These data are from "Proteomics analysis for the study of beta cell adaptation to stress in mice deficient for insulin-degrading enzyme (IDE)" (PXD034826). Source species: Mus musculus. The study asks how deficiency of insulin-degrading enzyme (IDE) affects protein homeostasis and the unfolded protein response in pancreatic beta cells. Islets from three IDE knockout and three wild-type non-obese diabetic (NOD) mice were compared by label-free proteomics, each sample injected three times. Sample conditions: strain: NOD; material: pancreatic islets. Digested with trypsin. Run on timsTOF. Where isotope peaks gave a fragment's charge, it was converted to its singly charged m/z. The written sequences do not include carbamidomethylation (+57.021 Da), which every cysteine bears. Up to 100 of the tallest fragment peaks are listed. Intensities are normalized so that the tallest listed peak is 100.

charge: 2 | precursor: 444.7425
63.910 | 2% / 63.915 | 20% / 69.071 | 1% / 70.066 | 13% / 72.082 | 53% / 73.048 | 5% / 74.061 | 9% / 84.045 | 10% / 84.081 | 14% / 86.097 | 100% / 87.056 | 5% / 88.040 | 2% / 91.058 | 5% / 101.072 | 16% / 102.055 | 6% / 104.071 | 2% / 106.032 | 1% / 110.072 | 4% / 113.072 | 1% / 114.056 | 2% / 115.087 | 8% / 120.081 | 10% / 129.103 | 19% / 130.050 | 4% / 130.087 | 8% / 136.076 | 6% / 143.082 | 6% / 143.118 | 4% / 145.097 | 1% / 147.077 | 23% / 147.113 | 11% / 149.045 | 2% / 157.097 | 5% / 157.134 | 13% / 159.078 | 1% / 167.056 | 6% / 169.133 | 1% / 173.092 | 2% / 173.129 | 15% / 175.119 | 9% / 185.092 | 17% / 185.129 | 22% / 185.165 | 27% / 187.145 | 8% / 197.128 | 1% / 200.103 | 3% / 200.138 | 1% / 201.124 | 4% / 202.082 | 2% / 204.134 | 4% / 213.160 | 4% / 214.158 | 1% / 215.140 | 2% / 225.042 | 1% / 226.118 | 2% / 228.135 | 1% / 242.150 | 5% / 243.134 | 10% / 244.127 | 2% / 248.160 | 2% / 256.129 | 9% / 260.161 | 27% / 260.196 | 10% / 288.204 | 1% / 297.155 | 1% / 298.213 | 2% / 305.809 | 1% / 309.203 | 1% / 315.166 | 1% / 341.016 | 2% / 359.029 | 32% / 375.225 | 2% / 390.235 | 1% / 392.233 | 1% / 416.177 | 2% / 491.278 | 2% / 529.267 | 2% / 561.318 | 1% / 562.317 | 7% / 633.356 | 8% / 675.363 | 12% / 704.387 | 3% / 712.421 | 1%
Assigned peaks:
m/z 147.113: y1 +K
m/z 248.160: y2 +T
m/z 390.235: y4 +AA
m/z 491.278: y5 +T
m/z 562.317: y6 +A
m/z 633.356: y7 +A
m/z 704.387: y8 +A
m/z 114.056: b1 +(ac)-A
m/z 185.092: b2 +A
m/z 256.129: b3 +A
m/z 129.103: y1-H2O
m/z 130.087: y1-NH3
m/z 157.097: a2
m/z 228.135: a3
m/z 74.061: imm T
m/z 84.081: imm K-NH3
Possible sequences: {"(ac)-AAAAATAATK": "good"}
Modifications: acetylation on the N-terminus; Formula: C37H65N11O14; Monoisotopic mass: 887.4712 Da; Error: -0.9 ppm; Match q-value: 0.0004; Order not shown by the fragments: none